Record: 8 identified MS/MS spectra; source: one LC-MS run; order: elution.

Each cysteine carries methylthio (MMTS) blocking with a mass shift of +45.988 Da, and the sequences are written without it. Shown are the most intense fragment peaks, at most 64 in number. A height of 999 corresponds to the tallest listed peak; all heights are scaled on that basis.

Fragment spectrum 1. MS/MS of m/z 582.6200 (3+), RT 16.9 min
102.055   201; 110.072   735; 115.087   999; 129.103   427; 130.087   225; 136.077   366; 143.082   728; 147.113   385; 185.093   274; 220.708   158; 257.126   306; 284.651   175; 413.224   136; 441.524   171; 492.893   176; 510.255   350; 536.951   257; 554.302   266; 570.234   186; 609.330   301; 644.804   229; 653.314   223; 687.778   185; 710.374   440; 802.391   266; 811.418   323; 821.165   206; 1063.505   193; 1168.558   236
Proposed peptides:
#1 AANLAHDNQTTVEAYK	99%
Annotated peaks: y1 at 147.113; y4 at 510.255; y5 at 609.330; y6 at 710.374; y7 at 811.418; y10 at 1168.558; y11++ at 653.314; y14++ at 802.391; b2 at 143.082; b3 at 257.126; y1-H2O at 129.103; y1-NH3 at 130.087; y11-NH3++ at 644.804; a2 at 115.087; Imm-E at 102.055; Imm-H at 110.072; Imm-Y at 136.077

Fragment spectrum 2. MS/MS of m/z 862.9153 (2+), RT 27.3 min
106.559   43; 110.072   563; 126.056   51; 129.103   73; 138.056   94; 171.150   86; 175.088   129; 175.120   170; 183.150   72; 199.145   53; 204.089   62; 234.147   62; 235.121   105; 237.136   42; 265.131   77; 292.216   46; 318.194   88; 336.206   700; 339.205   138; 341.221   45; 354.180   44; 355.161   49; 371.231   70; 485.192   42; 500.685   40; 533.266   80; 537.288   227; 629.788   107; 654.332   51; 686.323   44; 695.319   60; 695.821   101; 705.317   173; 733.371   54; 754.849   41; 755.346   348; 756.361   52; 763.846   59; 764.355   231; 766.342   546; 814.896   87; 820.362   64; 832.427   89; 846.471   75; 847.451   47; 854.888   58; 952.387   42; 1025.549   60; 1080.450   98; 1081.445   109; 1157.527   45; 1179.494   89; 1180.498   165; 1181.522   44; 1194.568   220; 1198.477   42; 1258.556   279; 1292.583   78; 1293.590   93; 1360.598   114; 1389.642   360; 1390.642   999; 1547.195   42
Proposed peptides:
#1 VVHPIVEMDGDEQTR	99%
Annotated peaks: y1 at 175.120; y4 at 533.266; y6 at 705.317; y10 at 1179.494; y11 at 1292.583; y12 at 1389.642; y12++ at 695.319; y13++ at 763.846; b2 at 199.145; b3 at 336.206; y12-H2O++ at 686.323; y13-H2O++ at 754.849; y13-NH3++ at 755.346; b3-H2O at 318.194; a2 at 171.150; Imm-H at 110.072; y12++ iso1 at 695.821; y11 iso1 at 1293.590

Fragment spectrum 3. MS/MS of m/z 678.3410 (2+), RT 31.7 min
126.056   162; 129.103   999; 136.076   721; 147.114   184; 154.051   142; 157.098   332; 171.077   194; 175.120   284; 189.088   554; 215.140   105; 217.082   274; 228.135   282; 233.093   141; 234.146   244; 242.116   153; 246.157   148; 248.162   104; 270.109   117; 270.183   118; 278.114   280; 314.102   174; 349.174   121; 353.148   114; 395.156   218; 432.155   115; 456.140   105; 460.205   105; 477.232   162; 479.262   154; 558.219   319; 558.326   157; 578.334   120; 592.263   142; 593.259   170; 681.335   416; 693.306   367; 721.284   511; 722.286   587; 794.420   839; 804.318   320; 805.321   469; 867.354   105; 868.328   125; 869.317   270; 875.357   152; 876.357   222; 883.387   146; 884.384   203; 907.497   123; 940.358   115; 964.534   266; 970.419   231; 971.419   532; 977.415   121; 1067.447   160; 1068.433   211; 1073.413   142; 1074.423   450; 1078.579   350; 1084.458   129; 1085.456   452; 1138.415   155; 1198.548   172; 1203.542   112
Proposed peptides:
#1 YNNGILTNYQR	99%
Annotated peaks: y1 at 175.120; y5 at 681.335; y6 at 794.420; y7 at 907.497; y8 at 964.534; y9 at 1078.579; b2 at 278.114; b4-NH3 at 432.155; Imm-Y at 136.076

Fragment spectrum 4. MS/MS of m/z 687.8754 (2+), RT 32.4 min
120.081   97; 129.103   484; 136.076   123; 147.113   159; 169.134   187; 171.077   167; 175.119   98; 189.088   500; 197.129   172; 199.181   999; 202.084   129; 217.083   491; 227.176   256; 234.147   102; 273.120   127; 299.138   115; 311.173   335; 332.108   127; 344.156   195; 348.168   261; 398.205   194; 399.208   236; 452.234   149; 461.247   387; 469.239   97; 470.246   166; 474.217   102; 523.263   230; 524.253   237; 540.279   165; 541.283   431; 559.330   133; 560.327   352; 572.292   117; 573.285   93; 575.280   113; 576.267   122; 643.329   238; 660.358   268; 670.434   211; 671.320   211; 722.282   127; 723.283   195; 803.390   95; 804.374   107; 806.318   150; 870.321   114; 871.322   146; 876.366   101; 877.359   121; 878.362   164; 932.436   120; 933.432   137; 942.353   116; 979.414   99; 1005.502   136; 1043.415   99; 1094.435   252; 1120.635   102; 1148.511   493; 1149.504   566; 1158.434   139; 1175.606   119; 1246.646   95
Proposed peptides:
#1 KAGILNDAWATSK	90%
Annotated peaks: y1 at 147.113; y2 at 234.147; y9 at 1005.502; y11 at 1175.606; y12 at 1246.646; y1-H2O at 129.103; y5-NH3 at 575.280

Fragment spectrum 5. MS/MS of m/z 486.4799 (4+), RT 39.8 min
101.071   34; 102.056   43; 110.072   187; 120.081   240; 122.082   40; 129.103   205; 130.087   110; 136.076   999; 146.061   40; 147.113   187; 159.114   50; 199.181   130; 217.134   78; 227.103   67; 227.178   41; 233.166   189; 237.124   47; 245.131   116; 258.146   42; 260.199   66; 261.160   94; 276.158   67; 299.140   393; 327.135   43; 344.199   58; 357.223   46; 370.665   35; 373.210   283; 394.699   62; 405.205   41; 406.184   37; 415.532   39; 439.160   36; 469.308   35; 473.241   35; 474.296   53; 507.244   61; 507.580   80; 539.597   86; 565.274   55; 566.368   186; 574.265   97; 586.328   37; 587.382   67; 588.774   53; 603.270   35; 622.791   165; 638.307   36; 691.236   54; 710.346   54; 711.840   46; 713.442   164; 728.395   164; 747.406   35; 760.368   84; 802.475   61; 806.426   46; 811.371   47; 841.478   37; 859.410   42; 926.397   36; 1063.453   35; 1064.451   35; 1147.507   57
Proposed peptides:
#1 YYPPFVLHDAHDDPEK	99%
Annotated peaks: y1 at 147.113; y2 at 276.158; y3 at 373.210; y5 at 603.270; y6++ at 370.665; y7 at 811.371; y7++ at 406.184; y8 at 926.397; y9 at 1063.453; y10++ at 588.774; y11++ at 638.307; y12++ at 711.840; y13++ at 760.368; y13+++ at 507.244; y14+++ at 539.597; b2 at 327.135; y1-H2O at 129.103; y1-NH3 at 130.087; y2-H2O at 258.146; a2 at 299.140; internal PF-CO at 217.134; internal PE at 227.103; internal PF at 245.131; internal PFV at 344.199; internal DAHD at 439.160; Imm-E at 102.056; Imm-H at 110.072; Imm-F at 120.081; Imm-Y at 136.076; y13+++ iso1 at 507.580; y9 iso1 at 1064.451

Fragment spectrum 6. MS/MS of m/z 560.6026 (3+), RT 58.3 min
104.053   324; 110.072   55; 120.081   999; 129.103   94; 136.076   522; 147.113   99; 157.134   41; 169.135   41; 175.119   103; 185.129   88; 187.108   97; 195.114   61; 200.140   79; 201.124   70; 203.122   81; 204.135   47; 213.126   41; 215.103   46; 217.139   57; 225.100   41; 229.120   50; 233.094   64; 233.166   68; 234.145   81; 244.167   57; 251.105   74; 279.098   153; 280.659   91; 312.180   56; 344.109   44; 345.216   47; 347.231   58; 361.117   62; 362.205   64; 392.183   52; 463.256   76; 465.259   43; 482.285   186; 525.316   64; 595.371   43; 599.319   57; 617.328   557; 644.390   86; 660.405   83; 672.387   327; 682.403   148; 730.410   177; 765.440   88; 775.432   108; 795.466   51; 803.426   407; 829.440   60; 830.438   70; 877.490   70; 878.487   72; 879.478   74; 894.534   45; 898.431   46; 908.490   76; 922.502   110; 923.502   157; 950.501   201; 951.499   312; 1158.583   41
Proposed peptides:
#1 YDLMNDVM[+15.9949]SLGIHR	95%
Annotated peaks: y1 at 175.119; y2 at 312.180; y4 at 482.285; y5 at 595.371; y6 at 682.403; y7 at 829.440; b2 at 279.098; b3 at 392.183; y4-NH3 at 465.259; y7-CH4SO at 765.440; a2 at 251.105; internal MND at 361.117; Imm-M at 104.053; Imm-H at 110.072; Imm-Y at 136.076
Probable second peptide in the scan: RPIASFMFLGPTGTGK/3 at m/z 560.64, with y1 at 147.113; y2 at 204.135; y4 at 362.205; y5 at 463.256; b5 at 525.316; y7 at 617.328; b6 at 672.387; y8 at 730.410; b7 at 803.426; b8 at 950.501

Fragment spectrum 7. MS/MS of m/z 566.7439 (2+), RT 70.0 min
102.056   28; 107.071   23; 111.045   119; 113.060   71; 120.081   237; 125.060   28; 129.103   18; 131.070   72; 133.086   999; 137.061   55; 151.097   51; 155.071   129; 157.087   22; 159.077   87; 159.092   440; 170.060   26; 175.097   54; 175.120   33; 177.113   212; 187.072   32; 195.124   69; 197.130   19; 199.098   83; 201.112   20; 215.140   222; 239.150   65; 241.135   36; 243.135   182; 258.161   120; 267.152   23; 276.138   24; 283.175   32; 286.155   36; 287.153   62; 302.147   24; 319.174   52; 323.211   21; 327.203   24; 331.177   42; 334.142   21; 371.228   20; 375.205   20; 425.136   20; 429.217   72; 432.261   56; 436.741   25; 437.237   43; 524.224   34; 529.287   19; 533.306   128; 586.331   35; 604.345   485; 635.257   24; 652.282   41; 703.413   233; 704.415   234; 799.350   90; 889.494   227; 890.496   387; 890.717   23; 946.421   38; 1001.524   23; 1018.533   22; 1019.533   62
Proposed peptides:
#1 DAFFQCLDK	90%
Annotated peaks: y4 at 524.224; y5 at 652.282; y6 at 799.350; y7 at 946.421; b2 at 187.072; b3 at 334.142; y1-H2O at 129.103; y5-NH3 at 635.257; a2 at 159.077; Imm-F at 120.081

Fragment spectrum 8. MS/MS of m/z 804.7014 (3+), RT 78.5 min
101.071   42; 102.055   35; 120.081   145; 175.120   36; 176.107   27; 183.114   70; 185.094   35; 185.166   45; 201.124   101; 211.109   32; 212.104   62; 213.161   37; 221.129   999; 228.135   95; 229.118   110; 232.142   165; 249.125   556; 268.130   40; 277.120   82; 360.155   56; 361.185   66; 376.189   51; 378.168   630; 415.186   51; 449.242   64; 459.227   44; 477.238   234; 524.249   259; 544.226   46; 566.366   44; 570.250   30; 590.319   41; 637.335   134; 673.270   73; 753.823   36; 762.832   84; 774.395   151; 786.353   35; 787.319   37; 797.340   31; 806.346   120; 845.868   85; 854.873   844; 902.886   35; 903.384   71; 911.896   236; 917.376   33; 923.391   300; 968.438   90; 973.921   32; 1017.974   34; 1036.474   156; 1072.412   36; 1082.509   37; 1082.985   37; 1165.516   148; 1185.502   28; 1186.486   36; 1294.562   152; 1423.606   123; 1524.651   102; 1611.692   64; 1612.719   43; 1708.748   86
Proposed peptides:
#1 TFEVINPSTEEEICHIYEGR	99%
Annotated peaks: y1 at 175.120; y2 at 232.142; y3 at 361.185; y4 at 524.249; y5 at 637.335; y6 at 774.395; y7 at 923.391; y8 at 1036.474; y9 at 1165.516; y10 at 1294.562; y11 at 1423.606; y12 at 1524.651; y12++ at 762.832; y13 at 1611.692; y13++ at 806.346; y14 at 1708.748; y14++ at 854.873; y15++ at 911.896; y16++ at 968.438; y17++ at 1017.974; b2 at 249.125; b3 at 378.168; b4 at 477.238; b5 at 590.319; y12-H2O++ at 753.823; y13-H2O++ at 797.340; y14-H2O++ at 845.868; y15-H2O++ at 902.886; y15-NH3++ at 903.384; b3-H2O at 360.155; b4-H2O at 459.227; a2 at 221.129; a4 at 449.242; internal PS at 185.094; internal VI-CO at 185.166; internal EV-CO at 201.124; internal EV-H2O at 211.109; internal NP at 212.104; internal VI at 213.161; internal IN at 228.135; internal EV at 229.118; internal FE at 277.120; internal FEV at 376.189; internal PSTE at 415.186; internal PSTEE at 544.226; internal PSTEEE at 673.270; Imm-E at 102.055; Imm-F at 120.081

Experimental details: Species: Saccharomyces cerevisiae. Sample conditions: material: mitochondria; method: Orbitrap Exploris 480, DDA positive mode. The digesting enzyme was trypsin.